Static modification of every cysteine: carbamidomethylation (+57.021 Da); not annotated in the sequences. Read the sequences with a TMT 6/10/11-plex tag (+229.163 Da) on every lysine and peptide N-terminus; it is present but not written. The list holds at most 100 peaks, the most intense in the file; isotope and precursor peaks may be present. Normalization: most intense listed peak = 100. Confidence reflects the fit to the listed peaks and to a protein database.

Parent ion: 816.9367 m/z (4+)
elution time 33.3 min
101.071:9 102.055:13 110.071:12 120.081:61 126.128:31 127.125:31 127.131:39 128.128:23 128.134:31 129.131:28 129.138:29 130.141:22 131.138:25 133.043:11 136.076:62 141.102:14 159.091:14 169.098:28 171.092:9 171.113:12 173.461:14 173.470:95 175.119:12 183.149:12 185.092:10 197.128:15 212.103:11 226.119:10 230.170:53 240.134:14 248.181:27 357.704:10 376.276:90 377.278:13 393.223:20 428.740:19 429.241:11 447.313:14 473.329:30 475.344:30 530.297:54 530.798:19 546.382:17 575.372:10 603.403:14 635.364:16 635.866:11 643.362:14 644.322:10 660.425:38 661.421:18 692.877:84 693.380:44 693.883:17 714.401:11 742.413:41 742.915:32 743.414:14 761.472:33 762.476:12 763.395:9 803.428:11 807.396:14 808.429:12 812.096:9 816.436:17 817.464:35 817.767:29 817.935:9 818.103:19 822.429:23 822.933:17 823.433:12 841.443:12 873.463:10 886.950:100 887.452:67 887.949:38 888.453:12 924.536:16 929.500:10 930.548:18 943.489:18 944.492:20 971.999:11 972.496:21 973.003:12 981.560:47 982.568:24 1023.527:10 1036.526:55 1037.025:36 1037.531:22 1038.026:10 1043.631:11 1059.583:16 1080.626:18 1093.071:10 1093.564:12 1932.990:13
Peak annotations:
376.276: y1+
475.344: y2+
603.403: y3+
660.425: y4+
761.472: y5+
924.536: y6+
981.560: y7+
1080.626: y8+
1059.583: b6+
530.297: b6++
635.364: b8++
692.877: b9++
742.413: b10++
822.429: b11++
886.950: b12++
943.489: b13++
971.999: b14++
1036.526: b15++
1093.071: b16++
171.113: internal IG
101.071: imm(Q)
102.055: imm(E)
133.043: imm(C(cam))
136.076: imm(Y)
230.170: cleaved tag
126.128: reporter
127.125: reporter
127.131: reporter
128.128: reporter
128.134: reporter
129.131: reporter
129.138: reporter
130.141: reporter
131.138: reporter
377.278: y1+ isotope
530.798: b6++ isotope
635.866: b8++ isotope
693.380: b9++ isotope
693.883: b9++ 2nd isotope
742.915: b10++ isotope
743.414: b10++ 2nd isotope
762.476: y5+ isotope
822.933: b11++ isotope
823.433: b11++ 2nd isotope
887.452: b12++ isotope
887.949: b12++ 2nd isotope
888.453: b12++ 3rd isotope
972.496: b14++ isotope
973.003: b14++ 2nd isotope
982.568: y7+ isotope
1037.025: b15++ isotope
1037.531: b15++ 2nd isotope
1038.026: b15++ 3rd isotope
1093.564: b16++ isotope
Sequences that fit:
  AKGDNDPLDVCEIGELVGYTGQVK (probable, 90%)
Chemical formula: C134[13C]12H237N32[15N]3O46S
Calculated mass: 3263.7316 Da
Error: -4.3 ppm
Backbone bonds with an ion: 17 of 23
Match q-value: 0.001
Protein: Inorganic pyrophosphatase (CTHT_0054290, G0SBP3)
Taxon: Chaetomium thermophilum
Residues the ladder does not order: A1-D6, P7-L8

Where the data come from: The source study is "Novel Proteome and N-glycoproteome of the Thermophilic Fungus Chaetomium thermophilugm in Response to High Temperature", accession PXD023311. Source species: Thermochaetoides thermophila. Experimental condition: strain: CGMCC 3.17990; material: mycelium; medium: CCM medium; time: 3 days growth; temperature: 30, 50 and 55 °C mixed in one TMT set; fraction: 2. The protease here was trypsin. Fragmentation by HCD; spectra measured on Q Exactive Plus.